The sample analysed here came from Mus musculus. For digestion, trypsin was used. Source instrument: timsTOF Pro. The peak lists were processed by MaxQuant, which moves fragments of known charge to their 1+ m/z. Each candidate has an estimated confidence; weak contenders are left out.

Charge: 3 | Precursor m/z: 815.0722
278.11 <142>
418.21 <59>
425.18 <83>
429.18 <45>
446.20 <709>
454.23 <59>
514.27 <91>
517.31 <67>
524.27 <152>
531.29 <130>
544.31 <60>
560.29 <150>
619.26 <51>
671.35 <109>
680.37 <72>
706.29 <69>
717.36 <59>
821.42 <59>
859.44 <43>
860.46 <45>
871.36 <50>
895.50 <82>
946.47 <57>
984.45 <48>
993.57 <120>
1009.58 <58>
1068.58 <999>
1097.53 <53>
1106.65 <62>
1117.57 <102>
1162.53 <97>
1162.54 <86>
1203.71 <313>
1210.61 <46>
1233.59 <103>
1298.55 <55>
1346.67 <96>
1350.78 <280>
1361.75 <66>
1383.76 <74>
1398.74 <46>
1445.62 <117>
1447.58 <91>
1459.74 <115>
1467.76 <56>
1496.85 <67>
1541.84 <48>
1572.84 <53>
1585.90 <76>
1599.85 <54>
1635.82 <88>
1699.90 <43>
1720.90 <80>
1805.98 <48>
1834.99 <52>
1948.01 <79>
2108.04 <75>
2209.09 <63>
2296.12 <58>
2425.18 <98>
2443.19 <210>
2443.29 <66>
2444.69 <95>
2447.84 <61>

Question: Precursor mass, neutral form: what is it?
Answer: Evaluating 3 × (m/z − 1.00728) gives 2442.195 Da.

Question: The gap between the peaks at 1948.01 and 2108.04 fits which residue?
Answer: The gap comes to 160.03. The residue that fits is cysteine (C) with carbamidomethylation, residue mass 160.03.

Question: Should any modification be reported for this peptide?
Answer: Yes, record carbamidomethylation on C4.

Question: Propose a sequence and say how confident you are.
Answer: {"FSTC[Carbamidomethyl]DLFIIIASEQFSSNHVK": 0.99}

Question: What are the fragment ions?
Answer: 671.35 is y6 | 946.47 is y8 | 1162.54 is y10 | 1233.59 is y11 | 1346.67 is y12 | 1459.74 is y13 | 1572.84 is y14 | 860.46 is y15^2 | 1948.01 is y17 | 2108.04 is y18 | 2209.09 is y19 | 2296.12 is y20 | 871.36 is b7 | 984.45 is b8 | 1097.53 is b9 | 1210.61 is b10 | 706.29 is b6-H2O | 2443.19 is prec

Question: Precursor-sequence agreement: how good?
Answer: The theoretical m/z is 815.0703, which gives an error of +2.4 ppm.